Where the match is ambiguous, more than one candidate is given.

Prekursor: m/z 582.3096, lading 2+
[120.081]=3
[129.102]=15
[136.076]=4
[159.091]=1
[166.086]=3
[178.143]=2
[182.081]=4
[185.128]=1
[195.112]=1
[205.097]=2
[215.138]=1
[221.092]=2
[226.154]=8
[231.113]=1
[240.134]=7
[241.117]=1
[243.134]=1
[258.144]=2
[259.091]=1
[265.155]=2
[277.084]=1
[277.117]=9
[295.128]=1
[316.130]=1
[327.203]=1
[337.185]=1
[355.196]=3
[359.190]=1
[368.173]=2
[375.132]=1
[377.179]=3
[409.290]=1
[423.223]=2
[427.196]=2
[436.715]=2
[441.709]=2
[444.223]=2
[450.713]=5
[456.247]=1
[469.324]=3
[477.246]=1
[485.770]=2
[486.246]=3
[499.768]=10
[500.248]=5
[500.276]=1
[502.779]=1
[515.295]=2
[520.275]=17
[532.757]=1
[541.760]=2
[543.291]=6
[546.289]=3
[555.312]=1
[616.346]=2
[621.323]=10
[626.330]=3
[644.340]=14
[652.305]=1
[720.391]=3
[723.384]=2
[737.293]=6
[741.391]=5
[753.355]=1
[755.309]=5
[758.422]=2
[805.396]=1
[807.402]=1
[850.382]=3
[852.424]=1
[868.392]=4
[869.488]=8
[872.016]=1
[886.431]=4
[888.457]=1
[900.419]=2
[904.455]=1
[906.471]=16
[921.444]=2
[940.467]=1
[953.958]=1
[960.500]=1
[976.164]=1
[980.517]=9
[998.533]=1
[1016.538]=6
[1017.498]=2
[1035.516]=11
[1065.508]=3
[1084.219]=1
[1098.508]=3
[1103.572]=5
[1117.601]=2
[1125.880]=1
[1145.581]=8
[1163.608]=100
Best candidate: KEWVTPKEF
How sure: firm, 99%
Not ruled out: none
Modifications: none; Formula: C56H82N12O15; Mass error: +2.0 ppm; Share of listed intensity explained: 62%; Bonds covered: 8 of 8; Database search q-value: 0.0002; Protein match: Poly [ADP-ribose] polymerase 1 (PARP1, P09874); Neutral mass: 1162.605 Da; Order taken from the database: none
Fragment annotation: 120.081 F immonium, 159.091 W immonium, 166.086 y1, 240.134 b2-H2O, 241.117 b2-NH3, 258.144 b2, 277.117 y2-H2O, 295.128 y2, 327.203 int(TPK), 337.185 int(PKE-H2O), 355.196 int(PKE), 423.223 y3, 427.196 b3-NH3, 444.223 b3, 456.247 int(TPKE), 499.768 b8++, 515.295 a4, 520.275 y4, 543.291 b4, 616.346 a5, 621.323 y5, 626.330 b5-H2O, 644.340 b5, 720.391 y6, 723.384 b6-H2O, 741.391 b6, 869.488 b7, 888.457 y7-H2O, 906.471 y7, 980.517 b8-H2O, 998.533 b8, 1017.498 y8-H2O, 1035.516 y8, 1163.608 p

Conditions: Sample species: Homo sapiens. Sample conditions: strain: C8166; material: T cell line cells; treatment: HIV-1 IIIB infection; extract: HLA class I-bound peptides (W6/32 immunoprecipitation). The peptides went into the measurement without being digested by a protease. What were the spectra measured on? Orbitrap Fusion Lumos.